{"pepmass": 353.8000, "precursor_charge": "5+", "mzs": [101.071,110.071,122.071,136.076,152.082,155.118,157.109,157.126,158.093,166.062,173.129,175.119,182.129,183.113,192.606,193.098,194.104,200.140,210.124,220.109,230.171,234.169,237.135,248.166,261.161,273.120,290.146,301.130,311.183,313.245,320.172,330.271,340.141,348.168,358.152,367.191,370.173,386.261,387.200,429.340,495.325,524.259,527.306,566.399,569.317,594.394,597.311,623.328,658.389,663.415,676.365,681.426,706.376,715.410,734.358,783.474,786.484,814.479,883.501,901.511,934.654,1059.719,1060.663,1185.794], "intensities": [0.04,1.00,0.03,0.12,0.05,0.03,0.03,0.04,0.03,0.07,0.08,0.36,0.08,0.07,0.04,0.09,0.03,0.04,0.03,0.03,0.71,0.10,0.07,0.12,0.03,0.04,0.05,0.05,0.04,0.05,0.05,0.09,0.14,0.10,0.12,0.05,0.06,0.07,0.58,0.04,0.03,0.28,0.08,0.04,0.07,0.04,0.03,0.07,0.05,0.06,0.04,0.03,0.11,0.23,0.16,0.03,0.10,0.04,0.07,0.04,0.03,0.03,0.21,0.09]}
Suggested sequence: GYHK(+229.16)VSLQVHPDR
Confidence: firm, 99%
Other candidates: none close
Mods: a TMT 6/10/11-plex tag on K4; Share of listed intensity explained: 69%; Bonds covered: 9 of 12; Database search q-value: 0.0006; Source protein: DnaJ homolog subfamily C member 9 (DNAJC9, Q8WXX5); Species: Homo sapiens; Precursor neutral mass: 1763.964 Da; Order not shown by the fragments: G1-H3, L7-Q8
Fragment annotation: 101.071 = immonium Q, 110.071 = immonium H, 136.076 = immonium Y, 157.109 = y1-18, 158.093 = y1-17, 175.119 = y1, 193.098 = a2, 194.104 = y3^2+, 230.171 = whole tag, 237.135 = internal VH, 273.120 = y2-17, 290.146 = y2, 301.130 = internal YH, 340.141 = b3-18, 358.152 = b3, 367.191 = y6-18^2+, 370.173 = y3-17, 387.200 = y3, 495.325 = internal HK(+229.16), 524.259 = y4, 594.394 = internal HK(+229.16)V, 623.328 = y5, 658.389 = internal YHK(+229.16), 681.426 = internal HK(+229.16)VS, 715.410 = b4, 734.358 = y6-17, 786.484 = a5, 814.479 = b5, 883.501 = b6-18, 901.511 = b6

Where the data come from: This sample is of Homo sapiens origin. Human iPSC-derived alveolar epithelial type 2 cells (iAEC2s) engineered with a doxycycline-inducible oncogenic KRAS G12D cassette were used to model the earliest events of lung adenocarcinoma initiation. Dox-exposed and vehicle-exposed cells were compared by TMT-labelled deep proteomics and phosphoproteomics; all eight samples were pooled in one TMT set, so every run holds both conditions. Sample details: strain: iPSC line with NKX2-1 GFP and SFTPC tdTomato reporters; material: iPSC-derived alveolar epithelial type 2 cells; genotype: doxycycline-inducible KRAS G12D in AAVS1; extract: whole proteome; tmt mix: doxycycline vs vehicle. Proteolytic enzyme: trypsin. The data come from Q Exactive HF-X. The peak lists were processed by MaxQuant, which moves fragments of known charge to their 1+ m/z.